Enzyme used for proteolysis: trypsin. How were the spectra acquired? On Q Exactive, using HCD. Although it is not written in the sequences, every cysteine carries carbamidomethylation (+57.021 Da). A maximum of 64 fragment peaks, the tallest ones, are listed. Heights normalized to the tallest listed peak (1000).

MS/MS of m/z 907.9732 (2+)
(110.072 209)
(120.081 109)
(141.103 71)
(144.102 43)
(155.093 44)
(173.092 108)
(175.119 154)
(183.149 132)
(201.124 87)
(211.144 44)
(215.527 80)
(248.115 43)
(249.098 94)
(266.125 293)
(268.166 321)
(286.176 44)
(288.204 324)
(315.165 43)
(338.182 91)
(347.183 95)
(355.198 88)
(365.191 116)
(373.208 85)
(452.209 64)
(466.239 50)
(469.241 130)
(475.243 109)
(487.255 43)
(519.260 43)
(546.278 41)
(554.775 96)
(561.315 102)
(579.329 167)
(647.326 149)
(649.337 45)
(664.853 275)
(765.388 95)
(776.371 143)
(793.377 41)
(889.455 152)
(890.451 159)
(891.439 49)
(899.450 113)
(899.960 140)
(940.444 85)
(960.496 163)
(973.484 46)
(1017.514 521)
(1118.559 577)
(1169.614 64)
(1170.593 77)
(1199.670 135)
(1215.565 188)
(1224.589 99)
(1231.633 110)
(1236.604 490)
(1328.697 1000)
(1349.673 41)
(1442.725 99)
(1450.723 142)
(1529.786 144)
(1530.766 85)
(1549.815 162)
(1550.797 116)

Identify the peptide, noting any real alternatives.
{"ATISNPITGALETAHYR": "very high, 99%"}

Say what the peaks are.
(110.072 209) [Imm-H]
(120.081 109) [unknown]
(141.103 71) [unknown]
(144.102 43) [unknown]
(155.093 44) [unknown]
(173.092 108) [b2]
(175.119 154) [y1]
(183.149 132) [internal PI-CO]
(201.124 87) [internal IS]
(211.144 44) [internal PI]
(215.527 80) [unknown]
(248.115 43) [unknown]
(249.098 94) [unknown]
(266.125 293) [unknown]
(268.166 321) [b3-H2O]
(286.176 44) [b3]
(288.204 324) [unknown]
(315.165 43) [internal ISN]
(338.182 91) [y2]
(347.183 95) [unknown]
(355.198 88) [b4-H2O]
(365.191 116) [unknown]
(373.208 85) [b4]
(452.209 64) [unknown]
(466.239 50) [unknown]
(469.241 130) [b5-H2O]
(475.243 109) [y3]
(487.255 43) [b5]
(519.260 43) [unknown]
(546.278 41) [y4]
(554.775 96) [unknown]
(561.315 102) [unknown]
(579.329 167) [unknown]
(647.326 149) [y5]
(649.337 45) [unknown]
(664.853 275) [y12++]
(765.388 95) [y14++]
(776.371 143) [y6]
(793.377 41) [unknown]
(889.455 152) [y7]
(890.451 159) [y7 M+1]
(891.439 49) [unknown]
(899.450 113) [unknown]
(899.960 140) [unknown]
(940.444 85) [unknown]
(960.496 163) [y8]
(973.484 46) [unknown]
(1017.514 521) [y9]
(1118.559 577) [y10]
(1169.614 64) [unknown]
(1170.593 77) [unknown]
(1199.670 135) [unknown]
(1215.565 188) [unknown]
(1224.589 99) [unknown]
(1231.633 110) [y11]
(1236.604 490) [unknown]
(1328.697 1000) [y12]
(1349.673 41) [unknown]
(1442.725 99) [y13]
(1450.723 142) [unknown]
(1529.786 144) [y14]
(1530.766 85) [unknown]
(1549.815 162) [unknown]
(1550.797 116) [unknown]

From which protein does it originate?
Prolyl 4-hydroxylase subunit alpha-1 (P4HA1, A0A8V0ZJ29, Gallus gallus), residues 365 to 381.

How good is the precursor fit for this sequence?
We calculate m/z 907.9734, so the error is -0.2 ppm.

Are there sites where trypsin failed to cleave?
No, none.